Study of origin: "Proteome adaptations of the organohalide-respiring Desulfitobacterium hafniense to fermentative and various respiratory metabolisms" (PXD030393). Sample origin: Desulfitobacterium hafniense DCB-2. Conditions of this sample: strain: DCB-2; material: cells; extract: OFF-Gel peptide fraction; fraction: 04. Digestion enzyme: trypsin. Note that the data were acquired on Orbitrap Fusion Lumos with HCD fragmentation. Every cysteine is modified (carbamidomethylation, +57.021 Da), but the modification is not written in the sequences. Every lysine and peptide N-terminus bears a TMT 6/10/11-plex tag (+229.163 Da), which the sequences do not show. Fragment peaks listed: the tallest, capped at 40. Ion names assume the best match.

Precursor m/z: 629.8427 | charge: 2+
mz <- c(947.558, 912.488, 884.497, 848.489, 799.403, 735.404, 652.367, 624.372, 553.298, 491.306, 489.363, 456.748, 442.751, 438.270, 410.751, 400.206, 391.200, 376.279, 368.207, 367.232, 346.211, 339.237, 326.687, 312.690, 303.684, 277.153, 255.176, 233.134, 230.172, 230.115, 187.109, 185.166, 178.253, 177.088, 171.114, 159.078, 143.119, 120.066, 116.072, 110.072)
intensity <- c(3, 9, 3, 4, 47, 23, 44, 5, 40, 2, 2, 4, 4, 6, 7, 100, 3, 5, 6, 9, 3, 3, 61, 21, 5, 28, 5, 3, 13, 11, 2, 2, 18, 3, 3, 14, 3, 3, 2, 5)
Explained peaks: 120.066 = y1 +T | 177.088 = y2 +G | 367.232 = b1 +H | 438.270 = b2 +A | 553.298 = b3 +D | 652.367 = b4 +V | 799.403 = b5 +M[Oxidation] | 400.206 = b5²⁺ | 912.488 = b6 +I | 456.748 = b6²⁺ | 159.078 = y2-H2O | 230.115 = y3-H2O | 735.404 = b5-CH4SO | 391.200 = b5-H2O²⁺ | 848.489 = b6-CH4SO | 947.558 = b7-CH4SO | 339.237 = a1 | 624.372 = a4 | 884.497 = a6 | 143.119 = internal-VA-CO | 171.114 = internal-VA | 110.072 = Imm-H | 230.172 = whole tag
Top candidate: HADVM[Oxidation]IVAGT
Assignment confidence: firm, 99%
Modified residues: oxidation on M5; Calculated mass: 1257.6590 Da; Share of listed intensity explained: 67%; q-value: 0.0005; Source protein: NADH-quinone oxidoreductase subunit B (nuoB, B8FRK6); Position in protein: 75-84; Protein's organism: Desulfitobacterium hafniense